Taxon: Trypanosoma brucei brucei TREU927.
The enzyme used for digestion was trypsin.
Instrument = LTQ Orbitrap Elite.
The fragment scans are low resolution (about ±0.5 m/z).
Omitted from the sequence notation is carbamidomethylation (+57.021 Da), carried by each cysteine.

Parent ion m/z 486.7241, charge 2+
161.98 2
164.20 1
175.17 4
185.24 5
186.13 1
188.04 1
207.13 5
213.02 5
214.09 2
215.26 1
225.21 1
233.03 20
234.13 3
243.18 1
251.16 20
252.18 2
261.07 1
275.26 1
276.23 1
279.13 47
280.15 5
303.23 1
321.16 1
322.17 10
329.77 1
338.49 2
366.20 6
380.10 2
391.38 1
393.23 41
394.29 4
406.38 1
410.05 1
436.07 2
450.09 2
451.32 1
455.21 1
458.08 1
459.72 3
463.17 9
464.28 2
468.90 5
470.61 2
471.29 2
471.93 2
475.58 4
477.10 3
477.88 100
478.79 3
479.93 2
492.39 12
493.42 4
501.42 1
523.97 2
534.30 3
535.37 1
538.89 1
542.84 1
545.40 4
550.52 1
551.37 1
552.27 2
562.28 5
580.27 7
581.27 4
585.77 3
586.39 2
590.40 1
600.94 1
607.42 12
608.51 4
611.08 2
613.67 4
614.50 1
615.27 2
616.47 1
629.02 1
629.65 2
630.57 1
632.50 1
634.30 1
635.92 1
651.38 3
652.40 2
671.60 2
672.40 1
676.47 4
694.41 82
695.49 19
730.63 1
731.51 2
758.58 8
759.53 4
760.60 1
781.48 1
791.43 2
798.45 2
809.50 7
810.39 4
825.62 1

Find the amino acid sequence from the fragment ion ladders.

Precursor at m/z 486.7241 and 2+, hence neutral mass 971.434 Da.

y ladder as read from the C-terminus, with water plus a proton (19.018) as the base:
y1 175.17: +156.15 = R
y2 322.17: +147.00 = F
y3 393.23: +71.06 = A
y4 492.39: +99.16 = V
y5 607.42: +115.03 = D
y6 694.41: +86.99 = S
y7 809.50: +115.09 = D
The last y ion falls 162.94 short of MH+, which corresponds to Y

The b-ion series, read from the N-terminus, with a start of 1.007 (one proton):
b2 279.13: +278.12 = maybe D + Y, or F + M, or M + M(+15.99); order not shown
b3 366.20: +87.07 = S
b5 580.27: +214.07 = maybe D + V, or L/I + T; order not shown
b6 651.38: +71.11 = A
b7 798.45: +147.07 = F
(MH+ - H2O) less the final b ion: 155.98 = R

Sequence matched: YDSDVAFR (theoretical mass 971.435 Da).

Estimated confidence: 0.99
Identified fragments: {"175.17": "y(1)", "322.17": "y(2)", "393.23": "y(3)", "492.39": "y(4)", "607.42": "y(5)", "694.41": "y(6)", "809.50": "y(7)", "279.13": "b(2)", "366.20": "b(3)", "580.27": "b(5)", "651.38": "b(6)", "798.45": "b(7)", "676.47": "y(6)-H2O", "791.43": "y(7)-H2O", "463.17": "b(4)-H2O", "562.28": "b(5)-H2O", "251.16": "a(2)", "477.88": "prec-H2O 2+", "394.29": "y(3) isotope", "464.28": "b(4)-H2O isotope", "493.42": "y(4) isotope", "608.51": "y(5) isotope", "695.49": "y(6) isotope", "810.39": "y(7) isotope"}